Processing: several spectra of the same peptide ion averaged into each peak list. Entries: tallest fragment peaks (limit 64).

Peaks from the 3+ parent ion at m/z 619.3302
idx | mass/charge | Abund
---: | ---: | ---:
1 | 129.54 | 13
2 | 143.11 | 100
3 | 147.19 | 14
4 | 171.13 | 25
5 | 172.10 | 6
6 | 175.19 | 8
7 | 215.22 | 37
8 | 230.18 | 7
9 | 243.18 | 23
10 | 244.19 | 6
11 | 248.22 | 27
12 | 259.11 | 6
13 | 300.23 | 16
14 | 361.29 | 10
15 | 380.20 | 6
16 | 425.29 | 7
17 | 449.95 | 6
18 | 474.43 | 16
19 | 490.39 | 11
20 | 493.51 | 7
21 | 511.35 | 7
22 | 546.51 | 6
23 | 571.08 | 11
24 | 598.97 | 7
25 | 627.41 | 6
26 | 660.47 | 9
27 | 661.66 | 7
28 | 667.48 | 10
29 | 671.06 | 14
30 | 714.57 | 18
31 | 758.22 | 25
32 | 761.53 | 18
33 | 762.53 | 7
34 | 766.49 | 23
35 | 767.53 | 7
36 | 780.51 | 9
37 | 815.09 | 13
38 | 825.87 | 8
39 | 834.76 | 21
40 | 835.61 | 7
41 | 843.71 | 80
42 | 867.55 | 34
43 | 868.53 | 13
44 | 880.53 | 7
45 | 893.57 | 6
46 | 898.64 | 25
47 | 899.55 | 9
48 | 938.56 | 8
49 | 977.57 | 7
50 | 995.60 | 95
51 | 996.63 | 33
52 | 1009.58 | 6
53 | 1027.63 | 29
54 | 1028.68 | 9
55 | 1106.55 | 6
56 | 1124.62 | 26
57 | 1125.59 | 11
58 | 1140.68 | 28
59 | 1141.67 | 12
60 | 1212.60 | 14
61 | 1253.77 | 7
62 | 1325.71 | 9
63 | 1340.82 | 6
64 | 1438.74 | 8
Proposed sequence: AVGNSSSIIEHTADIITK
Confidence in the match: 0.99
Next best: none in contention
Chemical formula: C79H134N22O29
Calculated mass: 1854.9687 Da
Share of listed intensity explained: 55%
Cleavages seen: 15 of 17
Stretches of unproven order: A1-V2, A13-D14
Peak assignments:
143.11  a2
147.19  y1
171.13  b2
215.22  b5++
230.18  y2-H2O
248.22  y2
361.29  y3
449.95  y8++
474.43  y4
571.08  y10++
598.97  b12++
627.41  y11++
660.47  y6
671.06  y12++
714.57  y13++
758.22  y14++
761.53  y7
762.53  y7 13C
815.09  y15++
843.71  y16++
880.53  y8-H2O
898.64  y8
899.55  y8 13C
1009.58  y9-H2O
1027.63  y9
1028.68  y9 13C
1140.68  y10
1141.67  y10 13C
1253.77  y11
1340.82  y12

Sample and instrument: The analysed material came from Zea mays. For these spectra the fragmentation method was HCD. Expect fragment mass errors of up to 0.5 m/z.